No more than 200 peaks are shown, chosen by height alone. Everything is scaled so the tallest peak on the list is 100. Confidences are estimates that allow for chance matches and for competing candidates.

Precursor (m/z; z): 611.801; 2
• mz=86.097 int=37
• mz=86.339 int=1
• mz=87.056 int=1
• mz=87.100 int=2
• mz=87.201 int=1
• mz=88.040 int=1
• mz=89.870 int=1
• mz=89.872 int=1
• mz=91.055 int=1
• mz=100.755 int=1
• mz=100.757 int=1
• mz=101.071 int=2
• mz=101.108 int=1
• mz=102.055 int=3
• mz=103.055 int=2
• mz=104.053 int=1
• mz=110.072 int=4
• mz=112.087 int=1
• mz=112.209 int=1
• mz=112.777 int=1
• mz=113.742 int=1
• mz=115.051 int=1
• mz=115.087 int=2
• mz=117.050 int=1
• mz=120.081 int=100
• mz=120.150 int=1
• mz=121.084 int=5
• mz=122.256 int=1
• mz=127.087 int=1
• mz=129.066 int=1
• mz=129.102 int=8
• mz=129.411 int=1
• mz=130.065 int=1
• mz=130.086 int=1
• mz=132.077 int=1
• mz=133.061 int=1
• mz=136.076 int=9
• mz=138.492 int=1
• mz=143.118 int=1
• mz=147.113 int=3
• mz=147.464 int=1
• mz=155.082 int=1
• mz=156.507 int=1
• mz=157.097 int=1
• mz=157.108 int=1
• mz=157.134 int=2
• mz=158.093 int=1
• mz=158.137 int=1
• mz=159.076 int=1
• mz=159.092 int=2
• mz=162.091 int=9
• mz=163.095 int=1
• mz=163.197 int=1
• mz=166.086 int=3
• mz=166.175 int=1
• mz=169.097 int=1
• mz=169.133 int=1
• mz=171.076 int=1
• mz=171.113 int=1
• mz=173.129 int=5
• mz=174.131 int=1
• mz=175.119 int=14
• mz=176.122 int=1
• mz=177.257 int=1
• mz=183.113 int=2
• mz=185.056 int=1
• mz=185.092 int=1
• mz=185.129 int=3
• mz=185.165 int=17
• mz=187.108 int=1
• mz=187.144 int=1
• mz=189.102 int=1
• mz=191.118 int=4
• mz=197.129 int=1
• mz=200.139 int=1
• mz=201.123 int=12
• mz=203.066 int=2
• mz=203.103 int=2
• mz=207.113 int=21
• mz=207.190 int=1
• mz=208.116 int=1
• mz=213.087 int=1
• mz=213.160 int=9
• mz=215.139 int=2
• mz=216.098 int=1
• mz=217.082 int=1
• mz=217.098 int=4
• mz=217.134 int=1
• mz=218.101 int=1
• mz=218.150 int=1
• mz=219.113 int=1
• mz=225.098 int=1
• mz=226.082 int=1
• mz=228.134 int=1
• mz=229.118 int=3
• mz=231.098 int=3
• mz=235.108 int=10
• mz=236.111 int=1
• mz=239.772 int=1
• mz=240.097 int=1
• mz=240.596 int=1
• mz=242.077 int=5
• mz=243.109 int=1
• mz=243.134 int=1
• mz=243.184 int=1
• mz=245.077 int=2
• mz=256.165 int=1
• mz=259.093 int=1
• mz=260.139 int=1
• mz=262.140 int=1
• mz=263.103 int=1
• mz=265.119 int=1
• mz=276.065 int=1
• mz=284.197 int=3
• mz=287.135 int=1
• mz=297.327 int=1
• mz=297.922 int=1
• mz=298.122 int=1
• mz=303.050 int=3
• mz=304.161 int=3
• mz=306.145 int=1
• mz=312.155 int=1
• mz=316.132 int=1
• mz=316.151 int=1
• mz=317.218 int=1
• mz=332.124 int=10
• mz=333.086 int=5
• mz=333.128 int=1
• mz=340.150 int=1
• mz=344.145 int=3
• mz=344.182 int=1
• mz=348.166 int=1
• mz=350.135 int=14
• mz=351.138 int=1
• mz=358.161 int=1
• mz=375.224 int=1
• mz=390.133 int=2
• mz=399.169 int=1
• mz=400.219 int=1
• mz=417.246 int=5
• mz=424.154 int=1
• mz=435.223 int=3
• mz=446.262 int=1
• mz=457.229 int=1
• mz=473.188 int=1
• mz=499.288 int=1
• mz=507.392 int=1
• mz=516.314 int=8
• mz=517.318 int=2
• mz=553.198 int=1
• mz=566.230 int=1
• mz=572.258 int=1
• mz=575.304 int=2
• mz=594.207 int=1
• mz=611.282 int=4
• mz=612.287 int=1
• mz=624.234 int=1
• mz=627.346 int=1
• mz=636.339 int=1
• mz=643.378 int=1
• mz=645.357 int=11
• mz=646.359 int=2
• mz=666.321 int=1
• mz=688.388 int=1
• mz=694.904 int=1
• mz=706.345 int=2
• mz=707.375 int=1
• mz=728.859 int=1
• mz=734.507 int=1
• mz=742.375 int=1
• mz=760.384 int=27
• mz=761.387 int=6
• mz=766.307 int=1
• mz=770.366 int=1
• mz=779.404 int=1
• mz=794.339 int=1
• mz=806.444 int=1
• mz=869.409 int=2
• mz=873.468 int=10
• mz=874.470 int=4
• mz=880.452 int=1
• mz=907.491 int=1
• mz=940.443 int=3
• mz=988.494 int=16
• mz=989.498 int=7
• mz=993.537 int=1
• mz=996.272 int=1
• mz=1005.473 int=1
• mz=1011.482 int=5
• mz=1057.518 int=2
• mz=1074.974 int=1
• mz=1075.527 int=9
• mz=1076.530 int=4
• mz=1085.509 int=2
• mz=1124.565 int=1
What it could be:
1. FSDIDEVIER, 99%
Mods: none
Formula: C53H83N13O20
Theoretical neutral mass: 1221.5877 Da
Intensity explained: 67%
Measured neutral mass: 1221.587 Da
Stretches of unproven order: none
Fragment ions: 175.119 is y1; 304.161 is y2; 417.246 is y3; 516.314 is y4; 645.357 is y5; 760.384 is y6; 873.468 is y7; 988.494 is y8; 1075.527 is y9; 235.108 is b2; 350.135 is b3; 157.108 is y1-H2O; 158.093 is y1-NH3; 287.135 is y2-NH3; 400.219 is y3-NH3; 499.288 is y4-NH3; 627.346 is y5-H2O; 742.375 is y6-H2O; 1057.518 is y9-H2O; 217.098 is b2-H2O; 332.124 is b3-H2O; 207.113 is a2; 185.056 is int. SD-H2O; 201.123 is int. DI-CO; 203.066 is int. SD; 215.139 is int. IE-CO; 217.082 is int. DE-CO; 229.118 is int. DI; 243.134 is int. IE; 245.077 is int. DE; 316.151 is int. SDI; 340.150 is int. IDE-H2O; 344.145 is int. DID; 358.161 is int. IDE; 457.229 is int. IDEV; 473.188 is int. DIDE; 86.097 is imm L/I; 88.040 is imm D; 102.055 is imm E; 112.087 is imm R-NH3; 120.081 is imm F; 87.100 is imm L/I M+1; 121.084 is imm F M+1; 176.122 is y1 M+1; 208.116 is a2 M+1; 218.101 is b2-H2O M+1; 236.111 is b2 M+1; 333.128 is b3-H2O M+1; 351.138 is b3 M+1; 517.318 is y4 M+1; 646.359 is y5 M+1; 761.387 is y6 M+1; 874.470 is y7 M+1; 989.498 is y8 M+1; 1076.530 is y9 M+1
Another precursor seems to contribute: VLAAYMEEVAK (2+, m/z 612.32): 147.113 is y1; 213.160 is b2; 218.150 is y2; 284.197 is b3; 317.218 is y3; 446.262 is y4; 575.304 is y5; 706.345 is y6; 869.409 is y7; 940.443 is y8; 1011.482 is y9; 1124.565 is y10

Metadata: Proteolysis: trypsin. Data were collected on Q Exactive.